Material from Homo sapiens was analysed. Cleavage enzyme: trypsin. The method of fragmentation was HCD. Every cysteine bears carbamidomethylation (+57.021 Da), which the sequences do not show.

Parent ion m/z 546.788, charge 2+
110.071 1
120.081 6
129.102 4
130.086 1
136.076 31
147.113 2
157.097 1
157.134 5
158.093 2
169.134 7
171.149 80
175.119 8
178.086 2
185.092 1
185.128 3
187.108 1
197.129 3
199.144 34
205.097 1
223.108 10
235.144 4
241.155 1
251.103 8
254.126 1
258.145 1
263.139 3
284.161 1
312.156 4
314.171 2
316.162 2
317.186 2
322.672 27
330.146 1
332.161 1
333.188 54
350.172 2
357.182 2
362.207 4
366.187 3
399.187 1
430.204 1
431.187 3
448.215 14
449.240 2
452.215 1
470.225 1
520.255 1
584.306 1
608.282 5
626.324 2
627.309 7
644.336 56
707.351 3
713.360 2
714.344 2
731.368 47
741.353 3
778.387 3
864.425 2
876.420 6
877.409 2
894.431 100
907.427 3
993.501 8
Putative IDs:
* VVYSPVDGTR: 0.99
Explained intensity: 91%
Bonds covered: 7 of 9
Protein: Collagen alpha-1(XII) chain (COL12A1, Q99715)
Precursor neutral mass: 1091.561 Da
Order taken from the database: P5-V6, G8-T9
Annotated peaks:
  136.076 Imm-Y
  157.097 internal SP-CO
  158.093 y1-NH3
  169.134 internal PV-CO
  171.149 a2
  175.119 y1
  185.092 internal SP
  197.129 internal PV
  199.144 b2
  223.108 internal YS-CO
  235.144 internal VY-CO
  251.103 internal YS
  263.139 internal VY
  284.161 internal SPV
  312.156 internal PVD
  316.162 y3-NH3
  322.672 y6 2+
  332.161 internal VYS-H2O
  333.188 y3
  350.172 internal VYS
  357.182 y7-H2O 2+
  362.207 b3
  366.187 y7 2+
  399.187 internal SPVD
  430.204 y4-H2O
  431.187 y4-NH3
  448.215 y4
  449.240 b4
  470.225 internal PVDGT
  626.324 y6-H2O
  627.309 y6-NH3
  644.336 y6
  713.360 y7-H2O
  714.344 y7-NH3
  731.368 y7
  876.420 y8-H2O
  877.409 y8-NH3
  894.431 y8
  993.501 y9